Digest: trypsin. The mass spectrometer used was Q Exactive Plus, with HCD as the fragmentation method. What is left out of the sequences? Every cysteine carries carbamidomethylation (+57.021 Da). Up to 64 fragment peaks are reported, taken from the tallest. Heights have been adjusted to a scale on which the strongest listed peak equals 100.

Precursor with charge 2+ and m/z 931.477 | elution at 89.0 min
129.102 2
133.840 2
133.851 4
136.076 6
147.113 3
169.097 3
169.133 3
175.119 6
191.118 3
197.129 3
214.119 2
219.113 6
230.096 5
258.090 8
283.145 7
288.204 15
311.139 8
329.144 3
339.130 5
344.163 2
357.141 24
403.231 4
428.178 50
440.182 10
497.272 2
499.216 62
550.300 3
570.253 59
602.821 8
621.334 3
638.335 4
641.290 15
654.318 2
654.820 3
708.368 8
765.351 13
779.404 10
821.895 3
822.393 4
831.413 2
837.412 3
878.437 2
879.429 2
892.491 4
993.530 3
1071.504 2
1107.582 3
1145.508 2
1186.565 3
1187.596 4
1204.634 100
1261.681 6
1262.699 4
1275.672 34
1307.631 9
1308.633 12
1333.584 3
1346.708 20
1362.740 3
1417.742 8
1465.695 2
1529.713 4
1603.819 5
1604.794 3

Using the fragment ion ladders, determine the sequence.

Precursor m/z = 931.477, charge = 2+, neutral mass = 1860.939 Da.

The y series is read from the C-terminus and starts from water plus a proton (19.018):
y1 175.119: +156.101 = R
y2 288.204: +113.085 = L/I
y3 403.231: +115.027 = D
y4 550.300: +147.069 = F
y5 621.334: +71.034 = A
y6 708.368: +87.034 = S
y7 779.404: +71.036 = A
y8 892.491: +113.087 = L/I
y9 993.530: +101.039 = T
y10 1107.582: +114.052 = N
y11 1204.634: +97.052 = P
y12 1275.672: +71.038 = A
y13 1346.708: +71.036 = A
y14 1417.742: +71.034 = A
Between the last y ion and the whole peptide (MH+): 444.20 = a gap (residues unknown)

So far the sequence reads [444.20]AAAPNTLASAFDLR, with masses in place of the unread parts. L = Leu or Ile.

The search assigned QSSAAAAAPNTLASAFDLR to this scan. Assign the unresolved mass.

QSSAA accounts for the 444.20 gap (calc. 444.197).
Peptide mass: 1860.933 Da (calculated).

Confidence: 0.99
Fragment matches:
169.10	int. AP
175.12	y1
191.12	int. AF-CO
214.12	int. AAA
219.11	int. AF
288.20	y2
357.14	b4-NH3
403.23	y3
428.18	b5-NH3
497.27	y9++
499.22	b6-NH3
550.30	y4
570.25	b7-NH3
602.82	y11++
621.33	y5
638.34	y12++
641.29	b8-NH3
708.37	y6
779.40	y7
892.49	y8
993.53	y9
1107.58	y10
1204.63	y11
1275.67	y12
1346.71	y13
1417.74	y14